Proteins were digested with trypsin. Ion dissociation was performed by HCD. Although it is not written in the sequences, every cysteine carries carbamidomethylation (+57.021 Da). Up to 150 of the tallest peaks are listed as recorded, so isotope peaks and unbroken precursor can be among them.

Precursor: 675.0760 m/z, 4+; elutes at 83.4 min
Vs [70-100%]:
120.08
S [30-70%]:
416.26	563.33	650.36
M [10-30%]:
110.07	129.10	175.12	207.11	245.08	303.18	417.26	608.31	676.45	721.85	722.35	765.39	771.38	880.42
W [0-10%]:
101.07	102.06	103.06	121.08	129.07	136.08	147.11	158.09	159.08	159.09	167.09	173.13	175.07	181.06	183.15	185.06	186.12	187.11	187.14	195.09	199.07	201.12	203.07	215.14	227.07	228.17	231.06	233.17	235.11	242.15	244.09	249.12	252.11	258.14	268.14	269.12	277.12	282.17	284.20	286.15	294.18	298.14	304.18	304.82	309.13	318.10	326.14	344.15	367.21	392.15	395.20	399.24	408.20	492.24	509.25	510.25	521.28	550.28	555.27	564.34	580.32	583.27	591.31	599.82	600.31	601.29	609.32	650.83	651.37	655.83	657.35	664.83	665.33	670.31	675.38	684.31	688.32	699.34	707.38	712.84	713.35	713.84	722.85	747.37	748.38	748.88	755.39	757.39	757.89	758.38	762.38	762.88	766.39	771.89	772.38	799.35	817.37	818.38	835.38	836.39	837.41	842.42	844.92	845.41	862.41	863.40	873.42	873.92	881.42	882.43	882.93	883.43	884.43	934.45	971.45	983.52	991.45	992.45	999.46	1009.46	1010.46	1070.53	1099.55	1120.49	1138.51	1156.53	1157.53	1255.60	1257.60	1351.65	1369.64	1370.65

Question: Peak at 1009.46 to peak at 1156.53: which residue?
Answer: Gap: 147.07 | Match: phenylalanine (F) | Residue mass: 147.07

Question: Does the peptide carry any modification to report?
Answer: Yes, specifically deamidation on N17.

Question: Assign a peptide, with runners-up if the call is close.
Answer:
- EDVKESFVSLGHNVFEN(+0.98)DSFLQR 0.99

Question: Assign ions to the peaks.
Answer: {"101.07": "imm(Q)", "102.06": "a1", "110.07": "imm(H)", "120.08": "imm(F)", "121.08": "imm(F) isotope", "158.09": "y1-NH3", "167.09": "internal-GH-CO", "173.13": "internal-SL-CO", "175.07": "internal-DS-CO", "175.12": "y1", "185.06": "internal-DS-H2O", "187.11": "internal-VS", "195.09": "internal-GH", "201.12": "internal-SL", "203.07": "internal-DS", "207.11": "internal-SF-CO", "227.07": "b2-H2O", "228.17": "internal-VK", "231.06": "internal-N(+0.98)D", "235.11": "internal-SF", "242.15": "internal-LQ", "245.08": "b2", "249.12": "internal-FE-CO", "252.11": "internal-HN", "258.14": "internal-KE", "277.12": "internal-FE", "282.17": "y4^2", "286.15": "y2-NH3", "303.18": "y2", "304.18": "y2 isotope", "309.13": "internal-GHN", "318.10": "internal-N(+0.98)DS", "326.14": "b3-H2O", "344.15": "b3", "392.15": "internal-FEN(+0.98)", "395.20": "internal-SLGH", "399.24": "y3-NH3", "408.20": "internal-GHNV", "416.26": "y3", "417.26": "y3 isotope", "492.24": "internal-KESF", "563.33": "y4", "564.34": "y4 isotope", "583.27": "b5-H2O", "650.36": "y5", "651.37": "y5 isotope", "655.83": "b12-H2O^2", "664.83": "b12^2", "665.33": "b12^2 isotope", "670.31": "b6-H2O", "688.32": "b6", "712.84": "b13-H2O^2", "713.35": "b13-H2O^2 isotope", "713.84": "b13-H2O^2 2nd isotope", "721.85": "b13^2", "722.35": "b13^2 isotope", "722.85": "b13^2 2nd isotope", "747.37": "y6-H2O", "762.38": "b14-H2O^2", "762.88": "b14-H2O^2 isotope", "765.39": "y6", "766.39": "y6 isotope", "771.38": "b14^2", "771.89": "b14^2 isotope", "772.38": "b14^2 2nd isotope", "817.37": "b7-H2O", "818.38": "b7-H2O isotope", "835.38": "b7", "836.39": "b7 isotope", "844.92": "b15^2", "845.41": "b15^2 isotope", "862.41": "y7-H2O", "873.42": "y15-H2O^2", "873.92": "y15-H2O^2 isotope", "880.42": "y7", "881.42": "y7 isotope", "882.43": "y15^2", "882.93": "y15^2 isotope", "883.43": "y15^2 2nd isotope", "934.45": "b8", "991.45": "y8-H2O", "992.45": "y8-H2O isotope", "1009.46": "y8", "1010.46": "y8 isotope", "1138.51": "y9-H2O", "1156.53": "y9", "1157.53": "y9 isotope", "1255.60": "y10", "1369.64": "y11", "1370.65": "y11 isotope"}

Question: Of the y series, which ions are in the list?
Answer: y1, y2, y3, y4, y5, y6, y7, y8, y9, y10, y11 and y15.

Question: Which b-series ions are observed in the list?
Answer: b2, b3, b6, b7, b8, b12, b13, b14 and b15.

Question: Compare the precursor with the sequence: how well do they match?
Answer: m/z calculated: 675.0752. Resulting error: +1.1 ppm.

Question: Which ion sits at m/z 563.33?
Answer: Identity of m/z 563.33: y4 - the last 4 residues (FLQR), charge 1+.